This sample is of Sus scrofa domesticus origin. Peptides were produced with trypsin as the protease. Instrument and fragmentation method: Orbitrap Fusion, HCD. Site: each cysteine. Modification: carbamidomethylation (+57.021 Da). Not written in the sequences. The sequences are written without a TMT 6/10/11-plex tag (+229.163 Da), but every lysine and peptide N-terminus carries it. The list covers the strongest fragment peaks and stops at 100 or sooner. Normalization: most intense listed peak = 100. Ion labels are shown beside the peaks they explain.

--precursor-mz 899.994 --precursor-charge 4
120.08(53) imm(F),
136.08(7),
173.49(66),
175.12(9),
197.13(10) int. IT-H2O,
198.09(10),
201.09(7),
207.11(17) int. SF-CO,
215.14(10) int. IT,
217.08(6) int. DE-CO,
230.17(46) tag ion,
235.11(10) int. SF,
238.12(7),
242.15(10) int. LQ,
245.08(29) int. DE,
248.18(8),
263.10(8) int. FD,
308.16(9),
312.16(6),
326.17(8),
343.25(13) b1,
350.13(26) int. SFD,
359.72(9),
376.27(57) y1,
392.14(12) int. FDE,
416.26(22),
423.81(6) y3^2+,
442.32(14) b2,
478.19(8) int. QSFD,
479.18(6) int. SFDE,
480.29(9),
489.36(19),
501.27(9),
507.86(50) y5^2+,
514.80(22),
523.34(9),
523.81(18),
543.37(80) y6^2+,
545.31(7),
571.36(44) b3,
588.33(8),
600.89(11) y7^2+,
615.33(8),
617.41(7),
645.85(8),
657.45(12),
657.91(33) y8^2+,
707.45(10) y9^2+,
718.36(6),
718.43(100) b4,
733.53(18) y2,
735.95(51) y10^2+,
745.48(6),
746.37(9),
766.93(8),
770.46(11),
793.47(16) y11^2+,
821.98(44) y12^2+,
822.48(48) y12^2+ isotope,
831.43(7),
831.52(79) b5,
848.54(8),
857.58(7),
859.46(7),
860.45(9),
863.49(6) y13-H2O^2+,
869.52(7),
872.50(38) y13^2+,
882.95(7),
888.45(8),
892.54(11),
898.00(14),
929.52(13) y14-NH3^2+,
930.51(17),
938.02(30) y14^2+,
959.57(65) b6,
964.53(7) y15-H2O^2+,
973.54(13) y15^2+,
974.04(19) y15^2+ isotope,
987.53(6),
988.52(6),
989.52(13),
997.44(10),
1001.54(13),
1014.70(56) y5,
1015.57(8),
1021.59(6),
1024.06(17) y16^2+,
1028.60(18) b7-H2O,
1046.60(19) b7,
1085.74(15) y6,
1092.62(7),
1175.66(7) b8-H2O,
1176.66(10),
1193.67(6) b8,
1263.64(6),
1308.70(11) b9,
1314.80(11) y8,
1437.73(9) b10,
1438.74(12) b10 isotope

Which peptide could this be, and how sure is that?
IVEFLQSFDEITAMTGDGVNDAPALKK
Assignment confidence: 0.99